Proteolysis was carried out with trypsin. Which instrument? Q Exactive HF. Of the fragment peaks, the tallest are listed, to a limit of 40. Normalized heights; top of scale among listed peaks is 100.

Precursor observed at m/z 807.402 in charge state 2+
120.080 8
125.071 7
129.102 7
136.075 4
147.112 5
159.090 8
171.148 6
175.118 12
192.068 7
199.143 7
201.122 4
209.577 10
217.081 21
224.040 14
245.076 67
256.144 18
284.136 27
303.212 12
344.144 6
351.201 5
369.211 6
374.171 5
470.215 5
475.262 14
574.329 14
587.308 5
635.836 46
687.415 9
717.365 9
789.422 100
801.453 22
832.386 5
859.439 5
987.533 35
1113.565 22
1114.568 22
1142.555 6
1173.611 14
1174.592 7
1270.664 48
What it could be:
1. DEVPWWNLVGDRK, 0.90
Modified residues: none
Monoisotopic mass: 1612.7998 Da
Bond coverage: 10 of 12
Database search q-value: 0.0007
Observed mass: 1612.789 Da
Stretches of unproven order: D1-E2, G10-D11
Fragment assignments: 129.10 [y1-H2O+], 147.11 [y1+], 159.09 [Imm-W], 217.08 [a2+], 245.08 [b2+], 256.14 [internal PW-CO], 284.14 [internal PW], 303.21 [y2+], 344.14 [b3+], 470.22 [internal PWW], 475.26 [y4+], 574.33 [y5+], 587.31 [y9++], 635.84 [y10++], 687.42 [y6+], 801.45 [y7+], 987.53 [y8+], 1173.61 [y9+], 1270.66 [y10+]